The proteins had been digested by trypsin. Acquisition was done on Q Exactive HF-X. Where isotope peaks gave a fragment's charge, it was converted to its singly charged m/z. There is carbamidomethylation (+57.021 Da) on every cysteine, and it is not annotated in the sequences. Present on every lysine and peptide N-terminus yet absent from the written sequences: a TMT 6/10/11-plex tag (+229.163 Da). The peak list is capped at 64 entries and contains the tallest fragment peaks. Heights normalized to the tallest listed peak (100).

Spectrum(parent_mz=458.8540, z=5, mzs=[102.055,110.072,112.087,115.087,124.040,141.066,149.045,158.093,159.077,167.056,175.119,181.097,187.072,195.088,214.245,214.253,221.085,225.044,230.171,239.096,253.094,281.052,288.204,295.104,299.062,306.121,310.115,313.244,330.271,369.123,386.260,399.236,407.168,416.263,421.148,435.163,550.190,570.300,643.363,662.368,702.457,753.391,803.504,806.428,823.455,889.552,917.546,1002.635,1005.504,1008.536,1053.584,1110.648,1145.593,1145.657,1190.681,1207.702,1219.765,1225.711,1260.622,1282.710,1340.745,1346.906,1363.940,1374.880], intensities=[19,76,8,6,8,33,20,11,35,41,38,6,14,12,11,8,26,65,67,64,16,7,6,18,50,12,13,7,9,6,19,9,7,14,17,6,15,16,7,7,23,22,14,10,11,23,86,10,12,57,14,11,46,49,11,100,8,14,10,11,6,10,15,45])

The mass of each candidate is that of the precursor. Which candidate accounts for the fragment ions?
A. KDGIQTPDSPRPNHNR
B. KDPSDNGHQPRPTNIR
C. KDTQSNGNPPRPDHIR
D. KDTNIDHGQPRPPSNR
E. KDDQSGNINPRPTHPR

D
b and y ions matched: 2 for A, 3 for B, 4 for C, 11 for D and 2 for E.

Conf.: 99%
Ions assigned: 110.072 = immonium H | 112.087 = immonium R-NH3 | 158.093 = y1-NH3 | 175.119 = y1 | 230.171 = intact tag | 310.115 = int DHG | 570.300 = y5 | 702.457 = b2 | 803.504 = b3 | 806.428 = y7-NH3 | 823.455 = y7 | 889.552 = a4 | 917.546 = b4 | 1008.536 = y9 | 1145.593 = y10 | 1145.657 = b6 | 1260.622 = y11 | 1282.710 = b7